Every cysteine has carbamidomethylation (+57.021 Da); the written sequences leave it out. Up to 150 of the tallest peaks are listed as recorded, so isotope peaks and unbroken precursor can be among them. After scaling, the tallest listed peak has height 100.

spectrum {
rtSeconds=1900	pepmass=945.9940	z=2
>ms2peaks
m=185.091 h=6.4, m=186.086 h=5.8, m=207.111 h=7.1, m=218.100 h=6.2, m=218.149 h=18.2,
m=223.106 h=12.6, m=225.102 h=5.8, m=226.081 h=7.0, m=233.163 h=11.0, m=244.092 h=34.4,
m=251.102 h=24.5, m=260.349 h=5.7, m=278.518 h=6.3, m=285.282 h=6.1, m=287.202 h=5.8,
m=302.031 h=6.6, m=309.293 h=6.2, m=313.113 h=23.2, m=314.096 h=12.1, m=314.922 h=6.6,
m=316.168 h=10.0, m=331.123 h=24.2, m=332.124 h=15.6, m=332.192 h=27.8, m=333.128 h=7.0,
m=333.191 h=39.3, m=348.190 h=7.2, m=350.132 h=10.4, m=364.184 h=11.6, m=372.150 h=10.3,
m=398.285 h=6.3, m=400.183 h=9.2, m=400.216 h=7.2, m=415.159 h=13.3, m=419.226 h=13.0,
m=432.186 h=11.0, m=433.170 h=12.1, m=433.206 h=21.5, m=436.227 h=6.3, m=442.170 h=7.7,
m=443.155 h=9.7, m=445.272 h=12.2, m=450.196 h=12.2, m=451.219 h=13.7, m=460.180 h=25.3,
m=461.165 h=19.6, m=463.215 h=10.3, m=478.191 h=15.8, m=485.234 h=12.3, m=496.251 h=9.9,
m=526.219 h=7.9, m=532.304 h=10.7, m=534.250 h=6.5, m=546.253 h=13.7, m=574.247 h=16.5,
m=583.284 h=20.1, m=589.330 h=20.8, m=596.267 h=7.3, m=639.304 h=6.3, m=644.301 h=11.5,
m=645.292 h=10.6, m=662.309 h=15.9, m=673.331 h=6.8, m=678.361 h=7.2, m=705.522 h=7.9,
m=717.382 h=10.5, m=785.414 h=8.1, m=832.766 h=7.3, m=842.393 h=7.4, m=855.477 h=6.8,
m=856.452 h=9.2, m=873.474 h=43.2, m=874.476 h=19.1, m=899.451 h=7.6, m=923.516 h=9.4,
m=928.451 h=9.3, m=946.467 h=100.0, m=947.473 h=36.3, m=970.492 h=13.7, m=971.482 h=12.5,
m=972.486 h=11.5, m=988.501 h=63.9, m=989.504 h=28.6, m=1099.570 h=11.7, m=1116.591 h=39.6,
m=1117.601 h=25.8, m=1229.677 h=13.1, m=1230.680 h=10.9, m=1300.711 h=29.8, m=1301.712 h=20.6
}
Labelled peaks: y2 +AK 218.15 | y3 +N 332.19 | y4 +L 445.27 | y5 +S 532.30 | y6 +G 589.33 | y7 +Q 717.38 | y9 +GV 873.47 | y10 +D 988.50 | y11 +K 1116.59 | y12 +I 1229.68 | y13 +A 1300.71 | b2 +QD 244.09 | b3 +S 331.12 | b4 +F 478.19 | b6 +IA 662.31 | y9-H2O 855.48 | y9-NH3 856.45 | y10-H2O 970.49 | y10-NH3 971.48 | y11-NH3 1099.57 | b2-H2O 226.08 | b3-H2O 313.11 | b3-NH3 314.10 | b4-H2O 460.18 | b4-NH3 461.17 | b5-NH3 574.25 | b6-H2O 644.30 | b6-NH3 645.29 | a4 450.20 | QG internal 186.09 | DSF-H2O internal 332.12 | SFI internal 348.19 | DSF internal 350.13 | DGVQ internal 400.18 | KDGV internal 400.22 | SFIA internal 419.23 | DSFI internal 463.22 | DSF-H2O internal M+1 333.13 | y9 M+1 874.48 | y10-NH3 M+1 972.49 | y10 M+1 989.50 | y11 M+1 1117.60 | y12 M+1 1230.68 | y13 M+1 1301.71
Top candidate: QDSFIAIKDGVQGSLNAK [99%]
Modified residues: none; Calculated monoisotopic mass: 1889.9847 Da; Precursor error: -5.9 ppm; Matched intensity: 57%; Bond coverage: 14 of 17; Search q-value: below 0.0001; Protein: Uncharacterized protein (Fjoh_0411, A5FMX9); Residues: 204-221; Species: Flavobacterium johnsoniae

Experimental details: Species sampled: Flavobacterium johnsoniae UW101. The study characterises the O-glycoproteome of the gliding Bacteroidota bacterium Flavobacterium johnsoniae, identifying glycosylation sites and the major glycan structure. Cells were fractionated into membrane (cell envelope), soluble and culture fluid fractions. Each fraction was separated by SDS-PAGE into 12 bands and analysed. The sample: strain: UW101; material: soluble fraction; extract: SDS-PAGE gel bands, trypsin digest. Digest: trypsin. The mass spectrometer was Orbitrap Fusion Lumos.